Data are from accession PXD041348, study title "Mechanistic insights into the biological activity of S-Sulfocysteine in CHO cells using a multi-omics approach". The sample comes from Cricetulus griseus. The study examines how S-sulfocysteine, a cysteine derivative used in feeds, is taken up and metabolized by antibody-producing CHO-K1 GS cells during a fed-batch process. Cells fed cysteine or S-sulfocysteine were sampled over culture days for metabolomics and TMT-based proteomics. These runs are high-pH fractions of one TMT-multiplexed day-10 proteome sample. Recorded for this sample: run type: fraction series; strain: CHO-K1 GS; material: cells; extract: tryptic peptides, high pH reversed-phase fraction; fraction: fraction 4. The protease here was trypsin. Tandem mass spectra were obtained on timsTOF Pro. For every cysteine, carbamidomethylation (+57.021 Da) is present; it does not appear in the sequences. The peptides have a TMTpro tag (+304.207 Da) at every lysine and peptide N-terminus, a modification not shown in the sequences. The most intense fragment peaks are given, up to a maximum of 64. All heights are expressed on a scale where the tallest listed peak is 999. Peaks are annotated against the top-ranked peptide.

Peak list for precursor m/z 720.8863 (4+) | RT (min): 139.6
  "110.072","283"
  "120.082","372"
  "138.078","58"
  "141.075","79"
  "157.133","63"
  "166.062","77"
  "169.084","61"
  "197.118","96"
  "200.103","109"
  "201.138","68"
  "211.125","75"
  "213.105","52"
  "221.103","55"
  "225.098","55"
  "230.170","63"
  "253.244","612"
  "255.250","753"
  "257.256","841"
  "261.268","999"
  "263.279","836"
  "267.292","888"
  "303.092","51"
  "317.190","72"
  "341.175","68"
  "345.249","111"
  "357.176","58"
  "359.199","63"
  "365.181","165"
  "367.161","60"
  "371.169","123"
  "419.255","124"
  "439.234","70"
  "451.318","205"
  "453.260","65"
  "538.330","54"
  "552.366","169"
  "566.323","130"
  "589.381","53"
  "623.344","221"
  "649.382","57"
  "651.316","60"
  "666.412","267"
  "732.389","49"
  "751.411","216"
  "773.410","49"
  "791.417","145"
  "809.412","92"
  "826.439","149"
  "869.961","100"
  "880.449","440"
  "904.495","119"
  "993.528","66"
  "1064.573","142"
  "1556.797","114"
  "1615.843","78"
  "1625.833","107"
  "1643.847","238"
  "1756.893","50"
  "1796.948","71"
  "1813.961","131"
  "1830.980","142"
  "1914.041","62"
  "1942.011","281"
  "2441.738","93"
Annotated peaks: 451.318 (y1), 552.366 (y2), 666.412 (y3), 826.439 (y4), 419.255 (b1), 566.323 (b2), 623.344 (b3), 751.411 (b4), 880.449 (b5), 993.528 (b6), 1064.573 (b7), 1556.797 (b11), 1643.847 (b12), 1813.961 (b14), 1942.011 (b15), 649.382 (y3-17), 809.412 (y4-17), 1625.833 (b12-18), 869.961 (b13-18^2), 1796.948 (b14-17), 538.330 (a2), 1615.843 (a12), 110.072 (H immonium), 120.082 (F immonium)
Interpretation: NFGQELAQVQHSIGQLCNTK
Confidence in the match: confident
Modified residues: only the fixed ones
Calculated mass: 2879.5209 Da
Mass error: -1.7 ppm
Explained intensity: 35%
Cleavages seen: 15 of 19